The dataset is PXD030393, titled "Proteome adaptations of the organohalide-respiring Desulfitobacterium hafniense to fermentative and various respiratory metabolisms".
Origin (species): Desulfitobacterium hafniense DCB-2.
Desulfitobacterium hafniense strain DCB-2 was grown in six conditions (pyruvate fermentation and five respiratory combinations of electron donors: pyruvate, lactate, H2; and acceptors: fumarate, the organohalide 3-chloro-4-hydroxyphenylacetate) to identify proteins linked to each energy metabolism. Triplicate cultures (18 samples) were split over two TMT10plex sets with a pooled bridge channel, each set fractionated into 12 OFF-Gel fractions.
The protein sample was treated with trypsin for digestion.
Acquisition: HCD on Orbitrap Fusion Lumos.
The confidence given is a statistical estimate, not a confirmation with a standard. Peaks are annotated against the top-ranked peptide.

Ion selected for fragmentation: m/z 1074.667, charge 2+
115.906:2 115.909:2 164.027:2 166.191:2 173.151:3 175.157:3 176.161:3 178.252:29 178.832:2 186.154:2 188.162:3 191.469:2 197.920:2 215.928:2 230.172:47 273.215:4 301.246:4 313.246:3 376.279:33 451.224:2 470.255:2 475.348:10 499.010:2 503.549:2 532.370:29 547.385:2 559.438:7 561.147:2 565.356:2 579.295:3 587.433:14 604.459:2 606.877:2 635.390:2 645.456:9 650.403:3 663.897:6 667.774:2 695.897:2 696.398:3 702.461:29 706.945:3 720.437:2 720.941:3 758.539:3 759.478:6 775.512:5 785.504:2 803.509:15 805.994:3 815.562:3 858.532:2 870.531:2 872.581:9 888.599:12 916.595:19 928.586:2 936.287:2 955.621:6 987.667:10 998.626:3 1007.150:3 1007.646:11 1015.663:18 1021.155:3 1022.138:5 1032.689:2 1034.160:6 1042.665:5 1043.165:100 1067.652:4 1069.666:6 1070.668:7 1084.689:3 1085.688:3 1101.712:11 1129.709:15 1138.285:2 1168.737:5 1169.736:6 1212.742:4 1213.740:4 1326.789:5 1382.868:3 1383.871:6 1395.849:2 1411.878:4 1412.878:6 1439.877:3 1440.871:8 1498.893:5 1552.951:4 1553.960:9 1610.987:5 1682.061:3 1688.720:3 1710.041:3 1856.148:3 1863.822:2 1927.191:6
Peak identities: 376.279 y1 +K[TMT6plex] | 475.348 y2 +V | 532.370 y3 +G | 645.456 y4 +L | 758.539 y5 +L | 815.562 y6 +G | 872.581 y7 +G | 587.433 b1 +[TMT6plex]-K[TMT6plex] | 702.461 b2 +D | 803.509 b3 +T | 916.595 b4 +I | 1015.663 b5 +V | 1129.709 b6 +N | 695.897 b9(2+) +M[Oxidation]GG | 955.621 y8-CH4SO | 1069.666 y9-CH4SO | 1168.737 y10-CH4SO | 1382.868 y12-CH4SO | 785.504 b3-H2O | 1212.742 b7-CH4SO | 1326.789 b9-CH4SO | 1439.877 b10-CH4SO | 1552.951 b11-CH4SO | 559.438 a1 | 775.512 a3 | 888.599 a4 | 987.667 a5 | 1101.712 a6 | 1042.665 precursor-CH4SO(2+) | 230.172 tag ion | 696.398 b9(2+) M+1 | 1070.668 y9-CH4SO M+1 | 1169.736 y10-CH4SO M+1 | 1213.740 b7-CH4SO M+1
Interpretation: [TMT6plex]-K[TMT6plex]DTIVNM[Oxidation]GGLLGVK[TMT6plex], almost certain
Share of listed intensity explained: 52% | Bond coverage: 13 of 13 | Protein: Tryptophanase (tnaA, Q24Q61) | Location: 264-277 | Protein's organism: Desulfitobacterium hafniense